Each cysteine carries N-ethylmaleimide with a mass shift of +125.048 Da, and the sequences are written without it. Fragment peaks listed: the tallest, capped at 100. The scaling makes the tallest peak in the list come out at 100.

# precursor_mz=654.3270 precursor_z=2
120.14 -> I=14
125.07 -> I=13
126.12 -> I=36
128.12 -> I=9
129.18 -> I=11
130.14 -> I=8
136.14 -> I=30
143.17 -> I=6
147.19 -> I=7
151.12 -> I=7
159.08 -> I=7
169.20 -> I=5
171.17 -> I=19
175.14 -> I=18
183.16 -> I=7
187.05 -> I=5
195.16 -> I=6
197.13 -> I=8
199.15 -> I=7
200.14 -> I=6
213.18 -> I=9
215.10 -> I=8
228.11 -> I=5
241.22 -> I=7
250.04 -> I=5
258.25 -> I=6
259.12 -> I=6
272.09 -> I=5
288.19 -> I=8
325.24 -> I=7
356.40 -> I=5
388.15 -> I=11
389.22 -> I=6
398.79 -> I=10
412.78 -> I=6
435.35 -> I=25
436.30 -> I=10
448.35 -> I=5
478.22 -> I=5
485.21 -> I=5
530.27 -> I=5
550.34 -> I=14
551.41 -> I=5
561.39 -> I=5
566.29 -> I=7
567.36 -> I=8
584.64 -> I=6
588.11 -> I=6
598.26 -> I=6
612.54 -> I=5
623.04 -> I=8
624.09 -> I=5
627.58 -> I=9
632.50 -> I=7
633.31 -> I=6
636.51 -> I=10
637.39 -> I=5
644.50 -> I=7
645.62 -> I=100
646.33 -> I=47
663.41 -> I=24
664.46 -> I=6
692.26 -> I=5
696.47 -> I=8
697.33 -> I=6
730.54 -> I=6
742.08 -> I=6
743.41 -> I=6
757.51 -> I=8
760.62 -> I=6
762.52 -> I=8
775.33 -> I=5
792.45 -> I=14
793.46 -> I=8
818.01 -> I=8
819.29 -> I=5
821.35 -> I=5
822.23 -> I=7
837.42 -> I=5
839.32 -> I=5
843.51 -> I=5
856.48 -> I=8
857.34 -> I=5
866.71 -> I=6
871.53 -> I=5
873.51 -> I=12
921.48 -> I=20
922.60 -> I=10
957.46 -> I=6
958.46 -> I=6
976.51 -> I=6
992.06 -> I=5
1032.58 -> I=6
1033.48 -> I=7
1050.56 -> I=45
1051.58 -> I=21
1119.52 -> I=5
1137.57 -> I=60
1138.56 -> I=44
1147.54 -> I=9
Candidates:
#1 [Acetyl]-KSEEEIDFLR: good, 90%
Chemical formula: C57H90N14O21 | Precursor error: -0.8 ppm | Bond coverage: 9 of 9 | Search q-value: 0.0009 | From protein: Eukaryotic translation initiation factor 3 subunit L (EIF3L, Q9Y262) | Position in protein: 207-216 | Taxon: Homo sapiens | Precursor neutral mass: 1306.639 Da
Ion assignments: 645.62 (parent-18^2), 1137.57 (y9), 1050.56 (y8), 1138.56 (y9 M+1), 435.35 (y3), 663.41 (y5), 1051.58 (y8 M+1), 921.48 (y7), 171.17 (b1), 175.14 (y1), 550.34 (y4), 792.45 (y6), 120.14 (immonium F), 873.51 (b7), 922.60 (y7 M+1), 793.46 (y6 M+1), 288.19 (y2), 856.48 (b7-17), 241.22 (b2-17), 1033.48 (y8-17), 258.25 (b2), 664.46 (y5 M+1), 1032.58 (y8-18), 143.17 (a1), 1119.52 (y9-18), 551.41 (y4 M+1), 857.34 (b7-17 M+1)

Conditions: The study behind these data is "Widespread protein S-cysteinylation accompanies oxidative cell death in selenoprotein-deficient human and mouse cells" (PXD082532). The study covers Homo sapiens and Mus musculus. In situ TCA precipitation, lysis with NEM thiol blocking, acetone re-precipitation, in-gel trypsin digestion; C18 nanoLC 130-min gradient, Orbitrap Fusion Lumos with FAIMS (-40/-55/-70 V), DDA with HCD and ion-trap MS2. Sample conditions: extract: in-gel tryptic digest. Digestion was done with trypsin. Precursors were fragmented using HCD; instrument: Orbitrap Fusion Lumos. Fragment m/z values are accurate only to about 0.5.